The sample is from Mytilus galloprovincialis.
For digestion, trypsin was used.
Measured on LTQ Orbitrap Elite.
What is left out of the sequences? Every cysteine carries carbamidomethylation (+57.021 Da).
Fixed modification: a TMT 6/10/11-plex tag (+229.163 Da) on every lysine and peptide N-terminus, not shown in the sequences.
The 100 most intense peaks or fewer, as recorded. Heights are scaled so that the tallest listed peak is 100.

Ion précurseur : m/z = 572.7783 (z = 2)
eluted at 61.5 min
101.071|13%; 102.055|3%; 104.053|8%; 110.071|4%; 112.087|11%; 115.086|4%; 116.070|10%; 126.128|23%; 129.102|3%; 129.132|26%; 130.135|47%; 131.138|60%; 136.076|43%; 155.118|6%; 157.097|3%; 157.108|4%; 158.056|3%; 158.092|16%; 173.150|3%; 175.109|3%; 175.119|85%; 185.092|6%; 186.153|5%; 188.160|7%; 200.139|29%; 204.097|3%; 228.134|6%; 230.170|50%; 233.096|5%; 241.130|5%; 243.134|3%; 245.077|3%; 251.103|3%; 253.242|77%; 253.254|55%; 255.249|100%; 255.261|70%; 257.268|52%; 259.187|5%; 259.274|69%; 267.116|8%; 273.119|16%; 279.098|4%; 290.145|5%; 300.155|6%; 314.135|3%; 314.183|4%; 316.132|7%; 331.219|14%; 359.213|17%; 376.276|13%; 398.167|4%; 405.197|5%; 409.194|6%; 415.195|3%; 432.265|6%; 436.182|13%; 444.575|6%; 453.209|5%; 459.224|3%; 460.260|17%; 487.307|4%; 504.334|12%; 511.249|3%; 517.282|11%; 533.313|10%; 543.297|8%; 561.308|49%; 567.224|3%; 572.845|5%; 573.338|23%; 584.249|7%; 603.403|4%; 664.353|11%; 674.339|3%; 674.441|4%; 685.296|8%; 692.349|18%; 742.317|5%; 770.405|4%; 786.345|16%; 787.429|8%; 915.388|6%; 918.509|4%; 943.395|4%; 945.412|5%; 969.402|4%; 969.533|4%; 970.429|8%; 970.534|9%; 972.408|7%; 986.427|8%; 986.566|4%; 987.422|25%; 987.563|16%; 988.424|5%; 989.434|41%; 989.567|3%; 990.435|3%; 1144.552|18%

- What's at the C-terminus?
  Arginine, R.

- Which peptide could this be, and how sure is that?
  ETTMYDR
Est. probability: 0.99

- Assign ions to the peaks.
  m/z 175.119: y1
m/z 131.138: tag reporter
m/z 230.170: tag ion
m/z 561.308: b3
m/z 130.135: tag reporter
m/z 136.076: imm(Y)
m/z 129.132: tag reporter
m/z 126.128: tag reporter
m/z 692.349: b4
m/z 1144.552: parent
m/z 359.213: b1
m/z 460.260: b2
m/z 273.119: y2-NH3
m/z 786.345: y6
m/z 158.092: y1-NH3
m/z 331.219: a1
m/z 436.182: y3-NH3
m/z 664.353: a4
m/z 112.087: imm(R-NH3)
m/z 533.313: a3
m/z 685.296: y5
m/z 104.053: imm(M)
m/z 543.297: b3-H2O
m/z 970.429: b6
m/z 584.249: y4
m/z 432.265: a2
m/z 453.209: y3
m/z 290.145: y2
m/z 157.108: y1-H2O
m/z 567.224: y4-NH3
m/z 674.339: b4-H2O
m/z 102.055: imm(E)